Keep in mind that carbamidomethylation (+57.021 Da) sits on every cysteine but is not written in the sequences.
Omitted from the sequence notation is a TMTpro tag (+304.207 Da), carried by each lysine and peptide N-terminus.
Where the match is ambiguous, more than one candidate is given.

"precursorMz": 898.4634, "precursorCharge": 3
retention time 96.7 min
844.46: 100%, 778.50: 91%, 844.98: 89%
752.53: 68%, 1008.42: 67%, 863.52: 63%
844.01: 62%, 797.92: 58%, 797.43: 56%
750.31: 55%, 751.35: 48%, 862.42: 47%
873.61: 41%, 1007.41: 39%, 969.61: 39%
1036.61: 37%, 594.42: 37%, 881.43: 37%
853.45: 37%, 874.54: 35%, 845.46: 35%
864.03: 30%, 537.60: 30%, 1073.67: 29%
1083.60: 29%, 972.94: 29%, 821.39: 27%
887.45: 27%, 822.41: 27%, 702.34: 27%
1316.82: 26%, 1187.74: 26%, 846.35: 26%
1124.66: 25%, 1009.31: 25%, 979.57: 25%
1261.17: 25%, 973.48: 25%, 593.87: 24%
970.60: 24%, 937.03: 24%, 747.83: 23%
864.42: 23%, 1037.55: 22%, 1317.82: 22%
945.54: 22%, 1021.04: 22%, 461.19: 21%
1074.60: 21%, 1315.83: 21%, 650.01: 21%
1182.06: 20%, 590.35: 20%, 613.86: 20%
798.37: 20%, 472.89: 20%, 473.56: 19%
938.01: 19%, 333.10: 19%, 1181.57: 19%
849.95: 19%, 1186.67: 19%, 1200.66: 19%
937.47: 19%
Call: LVVSAVAELESGNLDAACEQGTR
Certainty: 90%
Lower-ranked matches: n/a
Modified residues: only the fixed ones
Chemical formula: C106[13C]7H190N30[15N]2O41S
Theoretical neutral mass: 2692.3662 Da
Protein: Sporulation associated protein (KY5_3856, A0A291QBM6)
Position in protein: 408-430
Organism: Streptomyces formicae
Measured neutral mass: 2692.368 Da
Peak assignments:
333.10  y3
461.19  y4
590.35  y5
750.31  y6
778.50  b13-H2O++
821.39  y7
844.46  b14++
873.61  b6
937.03  b16++
972.94  b17++
1007.41  y9
1073.67  b8
1074.60  b8 M+1
1181.57  b20++
1186.67  b9
1200.66  b21-H2O++
1315.83  b10

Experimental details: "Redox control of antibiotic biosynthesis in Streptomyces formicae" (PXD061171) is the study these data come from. The biological source of the sample is Streptomyces formicae. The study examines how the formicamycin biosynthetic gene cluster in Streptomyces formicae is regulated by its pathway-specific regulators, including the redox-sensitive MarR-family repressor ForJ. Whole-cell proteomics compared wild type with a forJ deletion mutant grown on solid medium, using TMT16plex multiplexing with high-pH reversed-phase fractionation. Conditions of this sample: material: whole-cell biomass; medium: SFM agar; time: 5 days growth. Proteolysis was carried out with trypsin. Note that the data were acquired on Orbitrap Eclipse with CID fragmentation. Fragments were measured at unit resolution, so match them within 0.5 m/z.